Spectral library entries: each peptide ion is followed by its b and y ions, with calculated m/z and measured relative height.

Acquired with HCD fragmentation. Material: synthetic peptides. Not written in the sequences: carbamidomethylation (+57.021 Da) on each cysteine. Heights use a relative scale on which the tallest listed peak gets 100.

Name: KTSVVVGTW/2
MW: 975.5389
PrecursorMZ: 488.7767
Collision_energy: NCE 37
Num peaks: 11
205.097 100 y1
230.150 8 b2
306.145 25 y2
317.182 2 b3
363.166 2 y3
416.250 12 b4
462.235 2 y4
515.319 27 b5
614.387 10 b6
671.409 8 b7
772.456 4 b8

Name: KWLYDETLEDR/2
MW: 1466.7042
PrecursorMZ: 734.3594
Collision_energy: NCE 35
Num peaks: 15
175.119 60 y1
290.146 26 y2
315.182 14 b2
419.188 5 y3
428.266 14 b3
532.273 8 y4
591.329 3 b4
633.320 22 y5
706.356 4 b5
762.363 49 y6
877.390 42 y7
1040.453 93 y8
1049.530 2 b8
1153.537 100 y9
1339.616 37 y10

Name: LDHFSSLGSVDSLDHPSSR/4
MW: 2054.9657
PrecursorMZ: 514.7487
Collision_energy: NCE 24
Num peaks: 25
175.119 3 y1
229.118 5 b2
292.151 2 y5(2+)
366.177 2 b3
371.516 7 y10(3+)
400.527 4 y11(3+)
406.206 5 y7(2+)
419.534 3 y12(3+)
446.236 14 y4
449.723 29 y8(2+)
457.228 4 y13(3+)
472.727 3 b9(2+)
507.236 100 y9(2+)
513.246 4 b4
556.770 34 y10(2+)
583.295 6 y5
600.278 24 b5
600.286 24 y11(2+)
628.797 73 y12(2+)
685.339 3 y13(2+)
687.310 18 b6
698.322 4 y6
800.394 7 b7
857.415 8 b8
944.447 7 b9

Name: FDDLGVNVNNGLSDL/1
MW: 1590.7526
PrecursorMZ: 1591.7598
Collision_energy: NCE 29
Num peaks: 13
378.130 24 b3
548.235 14 b5
647.304 50 b6
732.352 42 y7
761.346 58 b7
831.421 30 y8
860.415 100 b8
945.464 31 y9
974.458 14 b9
1088.501 13 b10
1101.553 19 y11
1145.522 22 b11
1258.606 22 b12

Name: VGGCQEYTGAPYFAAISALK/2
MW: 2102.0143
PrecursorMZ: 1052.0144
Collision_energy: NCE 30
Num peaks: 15
147.113 10 y1
260.197 12 y2
374.149 10 b4
418.266 40 y4
531.350 18 y5
602.387 22 y6
631.250 16 b6
673.424 18 y7
820.493 9 y8
1023.420 19 b10
1080.609 100 y10
1208.667 66 y12
1309.715 60 y13
1472.778 48 y14
1601.821 18 y15

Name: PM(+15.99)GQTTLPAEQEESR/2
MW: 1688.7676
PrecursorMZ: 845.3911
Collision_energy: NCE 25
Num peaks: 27
175.119 1 y1
245.095 17 b2
262.151 5 y2
302.117 4 b3
391.194 3 y3
430.175 15 b4
520.236 3 y4
531.223 6 b5
632.271 5 b6
648.295 7 y5
723.347 1 y13(2+)
745.355 24 b7
777.337 3 y6
796.865 3 y14(2+)
842.408 1 b8
848.374 3 y7
913.445 1 b9
945.427 100 y8
1042.487 2 b10
1058.511 15 y9
1159.559 15 y10
1170.546 1 b11
1260.607 16 y11
1299.589 1 b12
1428.631 3 b13
1445.687 22 y13
1592.722 1 y14

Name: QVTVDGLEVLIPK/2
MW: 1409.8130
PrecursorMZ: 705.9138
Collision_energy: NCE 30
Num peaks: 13
147.113 15 y1
228.134 29 b2
244.166 100 y2
329.182 8 b3
357.250 11 y3
470.334 5 y4
569.402 7 y5
698.445 8 y6
868.550 19 y8
941.494 4 b9
983.577 37 y9
1082.646 10 y10
1183.693 34 y11